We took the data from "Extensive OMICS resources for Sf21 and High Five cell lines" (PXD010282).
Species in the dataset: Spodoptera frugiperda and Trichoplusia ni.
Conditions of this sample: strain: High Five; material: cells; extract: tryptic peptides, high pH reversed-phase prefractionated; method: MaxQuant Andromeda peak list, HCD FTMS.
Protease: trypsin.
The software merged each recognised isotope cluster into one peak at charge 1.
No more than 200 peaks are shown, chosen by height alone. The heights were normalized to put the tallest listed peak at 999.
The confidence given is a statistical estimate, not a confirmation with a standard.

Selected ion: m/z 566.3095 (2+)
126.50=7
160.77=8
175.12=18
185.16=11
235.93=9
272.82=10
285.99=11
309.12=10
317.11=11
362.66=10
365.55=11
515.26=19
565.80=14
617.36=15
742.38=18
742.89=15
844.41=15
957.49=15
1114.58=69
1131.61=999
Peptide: RGSVDESLIR (very likely, 90%)
PTMs: none
Chemical formula: C46H82N16O17
Monoisotopic mass: 1130.6044 Da
Matched intensity: 83%
Cleavages seen: 3 of 9
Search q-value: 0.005
Precursor neutral mass: 1130.604 Da
Fragment assignments: 175.12: y1, 515.26: b5, 617.36: y5, 844.41: b8, 957.49: b9, 1131.61: parent